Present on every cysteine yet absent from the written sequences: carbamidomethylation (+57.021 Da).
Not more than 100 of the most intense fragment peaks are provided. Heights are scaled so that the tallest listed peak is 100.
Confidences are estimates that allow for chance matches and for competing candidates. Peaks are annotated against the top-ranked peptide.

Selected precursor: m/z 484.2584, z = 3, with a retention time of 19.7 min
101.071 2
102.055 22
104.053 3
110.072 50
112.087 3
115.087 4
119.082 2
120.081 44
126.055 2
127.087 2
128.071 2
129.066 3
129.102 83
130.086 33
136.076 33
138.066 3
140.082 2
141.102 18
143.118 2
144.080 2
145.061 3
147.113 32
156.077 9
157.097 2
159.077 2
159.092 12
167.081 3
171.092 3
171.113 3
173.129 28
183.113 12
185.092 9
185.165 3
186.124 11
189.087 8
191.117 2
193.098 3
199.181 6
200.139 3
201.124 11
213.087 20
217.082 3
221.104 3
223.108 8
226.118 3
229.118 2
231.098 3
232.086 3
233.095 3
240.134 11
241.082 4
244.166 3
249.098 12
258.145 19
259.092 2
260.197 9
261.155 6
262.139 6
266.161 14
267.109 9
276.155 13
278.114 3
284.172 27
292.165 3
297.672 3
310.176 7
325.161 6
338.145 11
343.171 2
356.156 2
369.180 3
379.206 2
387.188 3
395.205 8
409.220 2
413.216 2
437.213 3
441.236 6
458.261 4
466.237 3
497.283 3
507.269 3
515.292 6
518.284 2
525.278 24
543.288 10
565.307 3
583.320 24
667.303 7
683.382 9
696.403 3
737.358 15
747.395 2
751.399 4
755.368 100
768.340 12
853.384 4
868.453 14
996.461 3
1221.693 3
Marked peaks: [(147.113, "y_1 +K"), (284.172, "y_2 +H"), (413.216, "y_3 +E"), (583.320, "y_5 +VA"), (292.165, "y_5(2+)"), (696.403, "y_6 +I"), (343.171, "b_3 +EGR"), (543.288, "b_5 +LS"), (755.368, "b_7 +PD"), (868.453, "b_8 +I"), (129.102, "y_1-H2O"), (130.086, "y_1-NH3"), (266.161, "y_2-H2O"), (395.205, "y_3-H2O"), (466.237, "y_4-H2O"), (565.307, "y_5-H2O"), (325.161, "b_3-H2O"), (525.278, "b_5-H2O"), (737.358, "b_7-H2O"), (369.180, "b_7-H2O(2+)"), (102.055, "a_1"), (159.077, "a_2"), (515.292, "a_5"), (338.145, "internal AEH"), (437.213, "internal VAEH"), (110.072, "Imm-H"), (112.087, "Imm-R-NH3")]
ID: EGRLSPDIVAEHK
Probability correct: 0.99
Runners-up: none found
Theoretical neutral mass: 1449.7576 Da
Mass error: -2.9 ppm
Intensity explained: 51%
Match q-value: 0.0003
Taxon: Mus musculus
Measured neutral mass: 1449.753 Da
Residues whose order the peaks leave open: E1-R3, L4-S5, P6-D7, V9-A10

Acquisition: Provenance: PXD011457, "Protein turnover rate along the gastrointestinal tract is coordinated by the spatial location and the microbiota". The analysed material came from Mus musculus. The sample: fraction: SAX fraction pH 3. Cleavage enzyme: trypsin. Fragmentation by HCD.